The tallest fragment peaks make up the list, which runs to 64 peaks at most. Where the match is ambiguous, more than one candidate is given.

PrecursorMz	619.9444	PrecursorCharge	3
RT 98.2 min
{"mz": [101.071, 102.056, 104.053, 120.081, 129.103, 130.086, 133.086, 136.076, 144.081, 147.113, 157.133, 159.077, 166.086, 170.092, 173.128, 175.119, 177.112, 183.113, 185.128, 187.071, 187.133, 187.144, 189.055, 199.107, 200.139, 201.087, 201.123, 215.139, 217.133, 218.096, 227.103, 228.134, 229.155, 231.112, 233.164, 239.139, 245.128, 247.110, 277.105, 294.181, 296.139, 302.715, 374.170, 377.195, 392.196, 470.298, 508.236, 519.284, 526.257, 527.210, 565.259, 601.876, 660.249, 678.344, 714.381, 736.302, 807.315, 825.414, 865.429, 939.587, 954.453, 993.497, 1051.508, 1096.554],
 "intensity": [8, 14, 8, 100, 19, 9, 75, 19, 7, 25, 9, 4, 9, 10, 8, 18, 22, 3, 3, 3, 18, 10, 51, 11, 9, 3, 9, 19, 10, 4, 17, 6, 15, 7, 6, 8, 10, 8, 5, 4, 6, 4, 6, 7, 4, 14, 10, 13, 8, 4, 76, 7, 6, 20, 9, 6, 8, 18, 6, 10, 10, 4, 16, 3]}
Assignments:
  175.12 y1
  377.20 y3
  508.24 y4
  565.26 y5
  678.34 y6
  825.41 y7
  954.45 y8
  1051.51 y9
  526.26 y9++
  660.25 b7
  807.32 b8
  527.21 b6-H2O
  374.17 FPE internal
  102.06 immonium E
  104.05 immonium M
  120.08 immonium F
Possible peptides:
  DGN(deam)GTVDFPEFLGMMAR (99%)
PTMs: deamidation on N3
Chemical formula: C80H120N20O27S2
Intensity explained: 38%
Observed mass: 1856.811 Da
Order not shown by the fragments: D1-D7, M15-A16

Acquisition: organism=Homo sapiens. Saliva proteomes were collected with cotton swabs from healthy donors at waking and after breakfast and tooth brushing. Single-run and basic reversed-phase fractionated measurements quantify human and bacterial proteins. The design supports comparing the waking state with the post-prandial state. Sample conditions: material: saliva; clinical group: healthy; fraction: 6. Peptides were generated by digestion with trypsin. The experiment used HCD for fragmentation.